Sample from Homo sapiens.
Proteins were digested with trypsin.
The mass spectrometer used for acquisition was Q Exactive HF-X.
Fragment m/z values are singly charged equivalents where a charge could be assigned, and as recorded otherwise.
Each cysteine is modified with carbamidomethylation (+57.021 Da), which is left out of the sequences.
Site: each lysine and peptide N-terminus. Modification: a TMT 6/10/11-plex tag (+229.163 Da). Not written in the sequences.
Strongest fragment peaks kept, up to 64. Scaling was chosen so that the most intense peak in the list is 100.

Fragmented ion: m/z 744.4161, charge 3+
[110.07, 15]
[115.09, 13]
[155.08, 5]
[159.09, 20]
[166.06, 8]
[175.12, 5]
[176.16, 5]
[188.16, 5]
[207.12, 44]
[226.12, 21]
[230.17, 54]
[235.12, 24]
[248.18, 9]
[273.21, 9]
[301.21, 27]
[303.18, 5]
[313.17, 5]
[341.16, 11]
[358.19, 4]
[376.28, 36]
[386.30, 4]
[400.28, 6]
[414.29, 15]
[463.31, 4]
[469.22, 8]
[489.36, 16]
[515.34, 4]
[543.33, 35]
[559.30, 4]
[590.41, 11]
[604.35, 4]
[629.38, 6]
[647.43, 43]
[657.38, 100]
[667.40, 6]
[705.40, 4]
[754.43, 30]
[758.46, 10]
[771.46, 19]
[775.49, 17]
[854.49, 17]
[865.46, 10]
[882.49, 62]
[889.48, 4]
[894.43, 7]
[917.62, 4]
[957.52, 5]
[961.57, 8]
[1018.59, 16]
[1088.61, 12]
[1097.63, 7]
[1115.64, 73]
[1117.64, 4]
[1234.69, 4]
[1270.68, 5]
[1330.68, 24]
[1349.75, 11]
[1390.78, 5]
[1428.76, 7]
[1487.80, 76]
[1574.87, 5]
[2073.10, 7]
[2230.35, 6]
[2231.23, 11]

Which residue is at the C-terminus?
Residue: lysine (K).

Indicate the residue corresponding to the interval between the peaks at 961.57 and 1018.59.
The residue mass of glycine (G) is 57.02, which matches the gap of 57.02.

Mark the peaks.
376.28	y1
489.36	y2
590.41	y3
647.43	y4
775.49	y5
961.57	y6
1018.59	y7
1115.64	y8
1349.75	y10
1574.87	y12
301.21	b1
414.29	b2
543.33	b3
657.38	b4
754.43	b5
882.49	b6
1270.68	b10
758.46	y5-17
1097.63	y8-18
1234.69	y9-18
957.52	y15-17^2
865.46	b6-17
273.21	a1
386.30	a2
515.34	a3
629.38	a4
854.49	a6
2231.23	parent
155.08	int(PG)
207.12	int(PH-28)
226.12	int(PQ)
235.12	int(PH)
341.16	int(PGW)
469.22	int(PGWQ)
110.07	imm(H)
159.09	imm(W)
230.17	intact tag

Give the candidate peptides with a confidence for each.
  ALENPQPHPGWQGTLK - 99%

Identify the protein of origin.
Bile salt-activated lipase (CEL, P19835), residues 61 to 76.